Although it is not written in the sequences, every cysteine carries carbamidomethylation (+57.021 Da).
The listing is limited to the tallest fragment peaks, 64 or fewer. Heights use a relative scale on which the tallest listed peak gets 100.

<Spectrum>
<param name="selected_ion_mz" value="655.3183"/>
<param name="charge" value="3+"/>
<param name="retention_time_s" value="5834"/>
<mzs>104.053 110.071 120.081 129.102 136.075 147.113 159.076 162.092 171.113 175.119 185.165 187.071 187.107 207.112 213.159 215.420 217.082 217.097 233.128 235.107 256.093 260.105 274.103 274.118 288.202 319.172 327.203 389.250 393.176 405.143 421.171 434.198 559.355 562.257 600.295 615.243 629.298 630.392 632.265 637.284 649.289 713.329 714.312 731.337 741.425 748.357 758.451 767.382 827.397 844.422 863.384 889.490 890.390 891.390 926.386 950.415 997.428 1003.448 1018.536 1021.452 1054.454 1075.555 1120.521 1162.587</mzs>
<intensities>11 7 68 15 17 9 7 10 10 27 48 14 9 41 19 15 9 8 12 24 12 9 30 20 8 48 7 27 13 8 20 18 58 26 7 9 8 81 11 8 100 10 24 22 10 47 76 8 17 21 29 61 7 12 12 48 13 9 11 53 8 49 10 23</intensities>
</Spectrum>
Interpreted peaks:
- M immonium, 104.053
- internal AS, 159.076
- internal VA, 171.113
- y1, 175.119
- a2, 185.165
- internal AS(+27.99), 187.071
- internal VS, 187.107
- b2, 213.159
- internal ASD-H2O, 256.093
- internal ASD, 274.103
- y3, 319.172
- y4, 434.198
- y5, 562.257
- y6-NH3, 632.265
- y6, 649.289
- b7-H2O, 713.329
- b7-NH3, 714.312
- b7, 731.337
- y7, 748.357
- b8-NH3, 827.397
- b8, 844.422
- y8, 863.384
- y9, 950.415
- y10-H2O, 1003.448
- y10, 1021.452
- y11, 1120.521
Potential peptides:
#1 VIAS(+27.99)QGM(+15.99)LVASDVSQDGSR [85%]
Mods: formylation on S4 and oxidation on M7
Elemental formula: C79H134N24O32S
Monoisotopic mass: 1962.9317 Da
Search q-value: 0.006
Precursor neutral mass: 1962.933 Da
Order not shown by the fragments: V1-I2, A3-M7, G17-S18

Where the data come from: Experimental condition: organism: microbial mat metagenome (Epsilon- and Gammaproteobacteria); material: filamentous microbial biofilm; setting: shallow-water marine gas vent, about 3 m depth; extract: total protein, Laemmli buffer and urea, in-gel trypsin digest; method: label-free nanoLC-MS/MS, C18, Q Exactive HF, data-dependent acquisition. Digested with trypsin.